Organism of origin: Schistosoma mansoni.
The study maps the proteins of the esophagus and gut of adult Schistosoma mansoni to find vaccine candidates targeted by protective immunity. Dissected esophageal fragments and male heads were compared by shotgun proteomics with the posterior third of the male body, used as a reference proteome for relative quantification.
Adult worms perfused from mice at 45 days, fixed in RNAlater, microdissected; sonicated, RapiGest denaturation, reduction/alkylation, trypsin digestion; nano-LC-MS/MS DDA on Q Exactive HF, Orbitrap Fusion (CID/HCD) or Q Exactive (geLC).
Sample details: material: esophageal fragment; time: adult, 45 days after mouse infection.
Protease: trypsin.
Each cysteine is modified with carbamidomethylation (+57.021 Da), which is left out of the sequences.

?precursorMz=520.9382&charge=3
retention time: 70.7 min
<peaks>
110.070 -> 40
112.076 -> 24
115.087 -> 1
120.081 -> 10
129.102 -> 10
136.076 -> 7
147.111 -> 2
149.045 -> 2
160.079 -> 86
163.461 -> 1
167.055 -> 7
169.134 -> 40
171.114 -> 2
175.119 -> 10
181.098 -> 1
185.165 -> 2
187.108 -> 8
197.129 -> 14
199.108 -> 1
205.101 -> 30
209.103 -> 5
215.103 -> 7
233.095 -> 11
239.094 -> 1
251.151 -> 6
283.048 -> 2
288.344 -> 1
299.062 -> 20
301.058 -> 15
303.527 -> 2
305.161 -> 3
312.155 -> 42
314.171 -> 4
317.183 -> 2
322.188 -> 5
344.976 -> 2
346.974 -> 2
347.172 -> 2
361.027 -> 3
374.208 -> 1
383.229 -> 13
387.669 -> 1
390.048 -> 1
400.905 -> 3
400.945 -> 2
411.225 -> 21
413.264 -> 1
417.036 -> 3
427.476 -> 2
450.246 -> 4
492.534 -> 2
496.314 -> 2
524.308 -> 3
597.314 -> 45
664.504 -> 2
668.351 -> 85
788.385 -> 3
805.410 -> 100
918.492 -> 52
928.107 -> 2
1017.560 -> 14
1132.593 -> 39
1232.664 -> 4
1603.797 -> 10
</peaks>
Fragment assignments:
- 175.119: y1
- 322.188: y2
- 450.246: y3
- 597.314: y4
- 668.351: y5
- 805.410: y6
- 918.492: y7
- 1017.560: y8
- 1132.593: y9
- 411.225: y10^3+
- 233.095: b2
- 305.161: y2-17
- 788.385: y6-17
- 205.101: a2
- 169.134: PV-28 internal
- 171.114: TP-28 internal
- 181.098: TP-18 internal
- 187.108: VD-28 internal
- 197.129: PV internal
- 199.108: TP internal
- 209.103: HA internal
- 215.103: VD internal
- 251.151: LH internal
- 312.155: PVD internal
- 314.171: VDV internal
- 347.172: AFQ internal
- 524.308: PVDVL internal
- 110.070: imm. H
- 120.081: imm. F
Ranking:
* MTPVDVLHAFQFR, 0.99
PTMs: none | Elemental formula: C72H109N19O18S | Error: +0.6 ppm | Cleavages seen: 11 of 12 | Residues the ladder does not order: M1-T2